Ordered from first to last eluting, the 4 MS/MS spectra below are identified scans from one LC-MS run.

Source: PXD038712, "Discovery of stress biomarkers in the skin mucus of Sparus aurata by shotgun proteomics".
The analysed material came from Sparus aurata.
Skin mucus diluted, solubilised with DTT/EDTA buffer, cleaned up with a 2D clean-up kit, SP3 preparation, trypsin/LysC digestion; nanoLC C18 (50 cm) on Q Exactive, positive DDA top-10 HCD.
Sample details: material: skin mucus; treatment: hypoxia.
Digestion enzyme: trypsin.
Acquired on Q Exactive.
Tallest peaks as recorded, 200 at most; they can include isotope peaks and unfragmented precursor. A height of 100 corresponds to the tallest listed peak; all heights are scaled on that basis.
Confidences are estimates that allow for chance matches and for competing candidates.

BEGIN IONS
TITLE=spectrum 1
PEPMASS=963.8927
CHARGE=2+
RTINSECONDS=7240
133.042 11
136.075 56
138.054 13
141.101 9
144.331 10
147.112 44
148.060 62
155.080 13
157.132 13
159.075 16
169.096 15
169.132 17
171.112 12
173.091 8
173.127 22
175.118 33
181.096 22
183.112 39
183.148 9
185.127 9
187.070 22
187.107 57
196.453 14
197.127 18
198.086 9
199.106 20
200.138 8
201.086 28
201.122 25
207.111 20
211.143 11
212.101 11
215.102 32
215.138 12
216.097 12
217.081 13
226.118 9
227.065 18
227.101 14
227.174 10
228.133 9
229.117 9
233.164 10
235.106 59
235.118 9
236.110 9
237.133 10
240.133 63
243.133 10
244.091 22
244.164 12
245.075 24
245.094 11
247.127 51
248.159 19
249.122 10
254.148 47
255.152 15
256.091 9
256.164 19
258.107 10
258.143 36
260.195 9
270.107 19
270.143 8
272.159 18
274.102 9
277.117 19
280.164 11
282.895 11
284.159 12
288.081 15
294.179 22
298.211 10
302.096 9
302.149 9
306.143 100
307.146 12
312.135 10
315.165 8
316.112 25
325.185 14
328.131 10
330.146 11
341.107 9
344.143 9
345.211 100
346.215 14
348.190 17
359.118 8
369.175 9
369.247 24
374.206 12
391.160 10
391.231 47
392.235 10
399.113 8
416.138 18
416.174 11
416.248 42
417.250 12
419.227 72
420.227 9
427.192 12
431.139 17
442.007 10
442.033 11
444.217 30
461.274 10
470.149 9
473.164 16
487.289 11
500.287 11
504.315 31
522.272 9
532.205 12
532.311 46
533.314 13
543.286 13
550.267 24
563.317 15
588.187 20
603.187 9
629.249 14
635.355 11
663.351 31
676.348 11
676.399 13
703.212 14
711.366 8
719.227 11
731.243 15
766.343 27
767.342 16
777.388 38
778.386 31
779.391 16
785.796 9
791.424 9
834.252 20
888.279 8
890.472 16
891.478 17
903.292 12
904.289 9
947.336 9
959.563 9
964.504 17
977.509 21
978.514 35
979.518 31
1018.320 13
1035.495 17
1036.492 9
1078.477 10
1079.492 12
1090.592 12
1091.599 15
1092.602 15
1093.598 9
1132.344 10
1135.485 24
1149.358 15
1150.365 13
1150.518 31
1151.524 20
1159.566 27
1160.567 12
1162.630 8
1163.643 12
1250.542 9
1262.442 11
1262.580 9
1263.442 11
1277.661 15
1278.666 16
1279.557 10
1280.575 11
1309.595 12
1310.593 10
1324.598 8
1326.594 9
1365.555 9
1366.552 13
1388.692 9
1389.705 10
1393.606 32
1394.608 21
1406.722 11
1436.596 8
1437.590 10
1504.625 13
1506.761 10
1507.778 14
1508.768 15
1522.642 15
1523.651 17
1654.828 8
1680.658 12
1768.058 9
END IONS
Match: YAALLMDGDQGDDAEDVE
Confidence: 90%
Matched intensity: 24%
Fragment assignments: 136.075: imm(Y) | 148.060: y1 | 207.111: a2 | 229.117: y2-H2O | 235.106: b2 | 236.110: b2 iso1 | 247.127: y2 | 256.164: int AAL | 288.081: int DGD | 298.211: int ALL | 302.096: int DDA | 306.143: b3 | 307.146: b3 iso1 | 316.112: int DAE | 344.143: y3-H2O | 359.118: int GDDA | 369.247: int AALL | 391.231: a4 | 392.235: a4 iso1 | 416.138: int DGDQ | 419.227: b4 | 420.227: b4 iso1 | 431.139: int DDAE | 504.315: a5 | 532.311: b5 | 533.314: b5 iso1 | 635.355: a6 | 663.351: b6 | 1078.477: b10 | 1365.555: b13 | 1366.552: b13 iso1 | 1436.596: b14 | 1437.590: b14 iso1 | 1680.658: b16
Likely interfering peptide: VTAFTQDAISLTTGEELK, 2+, precursor 962.50. Ions: 147.112: y1 | 201.122: b2 | 260.195: y2 | 272.159: b3 | 676.348: y6 | 890.472: y8 | 977.509: y9 | 1090.592: y10

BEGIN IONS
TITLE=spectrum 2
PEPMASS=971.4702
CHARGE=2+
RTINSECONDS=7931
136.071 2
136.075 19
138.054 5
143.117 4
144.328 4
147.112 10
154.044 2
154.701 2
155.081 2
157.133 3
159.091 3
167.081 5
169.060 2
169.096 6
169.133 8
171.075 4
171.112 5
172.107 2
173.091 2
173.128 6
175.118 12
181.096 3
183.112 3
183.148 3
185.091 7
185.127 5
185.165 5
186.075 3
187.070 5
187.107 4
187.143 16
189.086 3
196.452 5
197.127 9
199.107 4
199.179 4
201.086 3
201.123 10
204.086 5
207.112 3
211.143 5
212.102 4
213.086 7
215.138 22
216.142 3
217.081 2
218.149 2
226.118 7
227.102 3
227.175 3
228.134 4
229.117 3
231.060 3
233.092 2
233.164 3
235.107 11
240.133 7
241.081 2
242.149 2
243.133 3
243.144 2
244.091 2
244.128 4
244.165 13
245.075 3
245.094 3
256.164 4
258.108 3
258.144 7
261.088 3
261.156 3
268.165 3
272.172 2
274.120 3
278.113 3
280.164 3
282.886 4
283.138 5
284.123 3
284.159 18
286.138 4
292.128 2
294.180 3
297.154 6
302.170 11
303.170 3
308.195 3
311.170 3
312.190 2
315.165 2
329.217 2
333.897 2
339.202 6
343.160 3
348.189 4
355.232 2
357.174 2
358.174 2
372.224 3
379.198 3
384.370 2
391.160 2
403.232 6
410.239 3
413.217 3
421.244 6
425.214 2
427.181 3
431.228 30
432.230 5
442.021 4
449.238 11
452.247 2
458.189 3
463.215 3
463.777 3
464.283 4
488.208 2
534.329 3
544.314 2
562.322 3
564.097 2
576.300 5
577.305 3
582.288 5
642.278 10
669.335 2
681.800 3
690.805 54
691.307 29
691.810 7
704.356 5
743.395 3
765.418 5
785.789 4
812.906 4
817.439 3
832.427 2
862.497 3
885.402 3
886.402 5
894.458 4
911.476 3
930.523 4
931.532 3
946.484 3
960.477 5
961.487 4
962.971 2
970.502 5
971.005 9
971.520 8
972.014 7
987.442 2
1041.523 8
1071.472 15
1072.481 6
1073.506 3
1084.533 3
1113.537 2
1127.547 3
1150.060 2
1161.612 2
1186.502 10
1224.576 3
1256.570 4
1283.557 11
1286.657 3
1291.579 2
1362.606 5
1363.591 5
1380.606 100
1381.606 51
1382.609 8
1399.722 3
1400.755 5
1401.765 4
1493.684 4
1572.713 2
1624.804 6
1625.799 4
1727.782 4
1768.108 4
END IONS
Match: TISFIPPDGESELMSYR
Confidence: 99%
Matched intensity: 54%
Fragment assignments: 136.075: imm(Y) | 169.060: int GE-H2O | 173.128: int IS-CO | 175.118: y1 | 183.112: int IS-H2O | 183.148: int IP-CO | 185.091: int PD-CO | 187.070: int GE | 187.143: a2 | 189.086: int ES-CO | 197.127: b2-H2O | 201.123: int IS | 207.112: int SF-CO | 211.143: int IP | 213.086: int PD | 215.138: b2 | 216.142: b2 iso1 | 217.081: int ES | 233.164: int FI-CO | 235.107: int SF | 243.133: int EL | 261.156: int FI | 284.159: b3-H2O | 302.170: b3 | 308.195: int IPP | 348.189: int ISF | 421.244: a4 | 425.214: y3 | 431.228: b4-H2O | 432.230: b4-H2O iso1 | 449.238: b4 | 534.329: a5 | 544.314: b5-H2O | 562.322: b5 | 642.278: y11(2+) | 669.335: y5 | 681.800: y12-H2O(2+) | 690.805: y12(2+) | 691.307: y12(2+) iso1 | 691.810: y12(2+) iso2 | 885.402: y7 | 1071.472: y9 | 1072.481: y9 iso1 | 1186.502: y10 | 1283.557: y11 | 1362.606: y12-H2O | 1380.606: y12 | 1381.606: y12 iso1 | 1382.609: y12 iso2 | 1493.684: y13 | 1727.782: y15

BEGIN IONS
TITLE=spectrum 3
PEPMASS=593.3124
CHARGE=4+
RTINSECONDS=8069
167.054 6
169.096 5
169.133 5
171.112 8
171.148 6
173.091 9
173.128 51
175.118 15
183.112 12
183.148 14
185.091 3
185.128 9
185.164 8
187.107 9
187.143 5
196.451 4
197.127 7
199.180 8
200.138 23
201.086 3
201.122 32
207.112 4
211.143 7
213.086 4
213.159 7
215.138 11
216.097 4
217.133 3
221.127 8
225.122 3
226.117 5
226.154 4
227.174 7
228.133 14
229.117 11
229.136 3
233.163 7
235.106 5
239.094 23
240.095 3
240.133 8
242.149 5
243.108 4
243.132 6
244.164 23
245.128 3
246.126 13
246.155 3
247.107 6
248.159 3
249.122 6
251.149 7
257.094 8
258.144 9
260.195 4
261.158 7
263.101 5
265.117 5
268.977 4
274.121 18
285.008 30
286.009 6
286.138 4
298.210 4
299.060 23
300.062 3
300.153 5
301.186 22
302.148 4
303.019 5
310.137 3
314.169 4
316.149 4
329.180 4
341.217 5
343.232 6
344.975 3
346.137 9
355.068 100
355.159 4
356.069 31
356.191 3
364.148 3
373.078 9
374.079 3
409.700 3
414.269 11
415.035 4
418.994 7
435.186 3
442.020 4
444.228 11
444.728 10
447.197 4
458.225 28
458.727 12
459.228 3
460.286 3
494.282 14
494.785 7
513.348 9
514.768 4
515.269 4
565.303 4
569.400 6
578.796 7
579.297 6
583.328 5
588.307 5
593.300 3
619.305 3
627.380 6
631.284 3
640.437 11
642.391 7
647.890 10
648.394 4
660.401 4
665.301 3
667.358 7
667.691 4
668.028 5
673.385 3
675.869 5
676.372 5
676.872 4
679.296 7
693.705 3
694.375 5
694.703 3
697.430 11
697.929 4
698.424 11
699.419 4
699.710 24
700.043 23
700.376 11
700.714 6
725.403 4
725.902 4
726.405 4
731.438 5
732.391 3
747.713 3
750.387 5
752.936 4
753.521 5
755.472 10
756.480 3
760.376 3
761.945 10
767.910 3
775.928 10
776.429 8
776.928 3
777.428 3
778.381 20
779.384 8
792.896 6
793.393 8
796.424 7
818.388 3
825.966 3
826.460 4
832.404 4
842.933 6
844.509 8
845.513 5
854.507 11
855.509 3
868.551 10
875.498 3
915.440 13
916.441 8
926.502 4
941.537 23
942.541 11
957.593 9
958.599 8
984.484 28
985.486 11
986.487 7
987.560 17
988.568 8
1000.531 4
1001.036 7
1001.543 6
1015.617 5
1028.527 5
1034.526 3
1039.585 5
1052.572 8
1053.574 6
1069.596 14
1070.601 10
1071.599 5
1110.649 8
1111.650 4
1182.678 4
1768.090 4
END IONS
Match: LC(+57.02)PPDHFALHIQSGVANVIGPK
Confidence: 99%
Matched intensity: 20%
Fragment assignments: 226.154: y2-H2O | 244.164: y2 | 246.126: a2 | 274.121: b2 | 301.186: y3 | 414.269: y4 | 583.328: y12-NH3(2+) | 627.380: y6 | 667.358: y19(3+) | 667.691: y19(3+) iso1 | 668.028: y19(3+) iso2 | 698.424: y7 | 699.710: y20(3+) | 700.043: y20(3+) iso1 | 700.376: y20(3+) iso2 | 700.714: y20(3+) iso3 | 778.381: b14-H2O(2+) | 825.966: y16(2+) | 826.460: y16(2+) iso1 | 854.507: y9 | 855.509: y9 iso1 | 941.537: y10 | 942.541: y10 iso1 | 1000.531: y19(2+) | 1001.036: y19(2+) iso1 | 1001.543: y19(2+) iso2 | 1052.572: y11-NH3 | 1053.574: y11-NH3 iso1 | 1069.596: y11 | 1070.601: y11 iso1 | 1071.599: y11 iso2 | 1182.678: y12

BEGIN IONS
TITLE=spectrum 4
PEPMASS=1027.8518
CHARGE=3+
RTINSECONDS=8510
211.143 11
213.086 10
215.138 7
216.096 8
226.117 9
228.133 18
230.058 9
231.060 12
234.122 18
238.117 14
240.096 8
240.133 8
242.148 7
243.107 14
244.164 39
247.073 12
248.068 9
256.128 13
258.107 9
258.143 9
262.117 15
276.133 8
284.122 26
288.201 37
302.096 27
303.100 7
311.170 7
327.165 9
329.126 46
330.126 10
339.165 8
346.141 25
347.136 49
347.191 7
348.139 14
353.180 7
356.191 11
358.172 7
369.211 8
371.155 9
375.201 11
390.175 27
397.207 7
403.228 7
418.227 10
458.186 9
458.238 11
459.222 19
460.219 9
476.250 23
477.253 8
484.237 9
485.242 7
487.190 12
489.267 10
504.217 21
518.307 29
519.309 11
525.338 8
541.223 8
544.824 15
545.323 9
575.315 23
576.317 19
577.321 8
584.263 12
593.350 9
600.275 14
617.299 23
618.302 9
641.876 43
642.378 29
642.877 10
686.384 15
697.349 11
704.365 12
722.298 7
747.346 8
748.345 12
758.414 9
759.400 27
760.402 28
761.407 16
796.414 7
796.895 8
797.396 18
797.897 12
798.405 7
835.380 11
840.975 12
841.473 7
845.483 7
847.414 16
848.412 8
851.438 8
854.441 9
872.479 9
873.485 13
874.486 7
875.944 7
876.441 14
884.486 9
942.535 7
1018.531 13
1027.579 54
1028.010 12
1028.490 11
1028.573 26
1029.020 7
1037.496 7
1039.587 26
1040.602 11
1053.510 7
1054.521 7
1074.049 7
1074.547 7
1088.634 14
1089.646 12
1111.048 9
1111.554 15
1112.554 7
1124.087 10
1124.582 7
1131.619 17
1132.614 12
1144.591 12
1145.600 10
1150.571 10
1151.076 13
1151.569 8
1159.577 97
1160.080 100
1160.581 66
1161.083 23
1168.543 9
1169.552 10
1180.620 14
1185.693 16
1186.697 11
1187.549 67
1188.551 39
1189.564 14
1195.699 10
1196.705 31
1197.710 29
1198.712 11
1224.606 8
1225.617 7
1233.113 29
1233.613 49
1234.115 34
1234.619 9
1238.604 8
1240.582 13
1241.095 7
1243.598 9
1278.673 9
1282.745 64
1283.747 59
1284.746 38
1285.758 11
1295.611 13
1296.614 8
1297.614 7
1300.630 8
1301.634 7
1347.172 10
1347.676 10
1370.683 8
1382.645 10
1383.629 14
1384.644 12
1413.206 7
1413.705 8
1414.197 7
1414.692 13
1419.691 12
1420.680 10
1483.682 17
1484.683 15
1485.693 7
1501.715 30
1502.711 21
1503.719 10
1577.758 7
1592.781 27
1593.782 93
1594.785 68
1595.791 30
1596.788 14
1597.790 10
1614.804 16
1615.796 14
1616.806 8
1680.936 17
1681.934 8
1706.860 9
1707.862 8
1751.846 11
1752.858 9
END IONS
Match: NFQNIFPPSATLHLSNIPQDVTEDDLR
Confidence: 99%
Matched intensity: 32%
Fragment assignments: 234.122: a2 | 238.117: int PSA-H2O | 256.128: int PSA | 262.117: b2 | 288.201: y2 | 353.180: int PPSA | 356.191: int QNI | 375.201: int NIF | 390.175: b3 | 403.228: y3 | 487.190: b4-NH3 | 504.217: b4 | 600.275: b5-NH3 | 617.299: b5 | 618.302: b5 iso1 | 747.346: b6-NH3 | 748.345: y6 | 847.414: y7 | 848.412: y7 iso1 | 1053.510: y19-H2O(2+) | 1111.048: y20(2+) | 1111.554: y20(2+) iso1 | 1150.571: y21-H2O(2+) | 1151.076: y21-H2O(2+) iso1 | 1151.569: y21-H2O(2+) iso2 | 1159.577: y21(2+) | 1160.080: y21(2+) iso1 | 1160.581: y21(2+) iso2 | 1161.083: y21(2+) iso3 | 1187.549: y10 | 1188.551: y10 iso1 | 1189.564: y10 iso2 | 1224.606: y22-NH3(2+) | 1233.113: y22(2+) | 1233.613: y22(2+) iso1 | 1234.115: y22(2+) iso2 | 1234.619: y22(2+) iso3 | 1300.630: y11 | 1301.634: y11 iso1 | 1483.682: y13-H2O | 1484.683: y13-H2O iso1 | 1485.693: y13-H2O iso2 | 1501.715: y13 | 1502.711: y13 iso1 | 1503.719: y13 iso2 | 1614.804: y14 | 1615.796: y14 iso1 | 1616.806: y14 iso2 | 1751.846: y15 | 1752.858: y15 iso1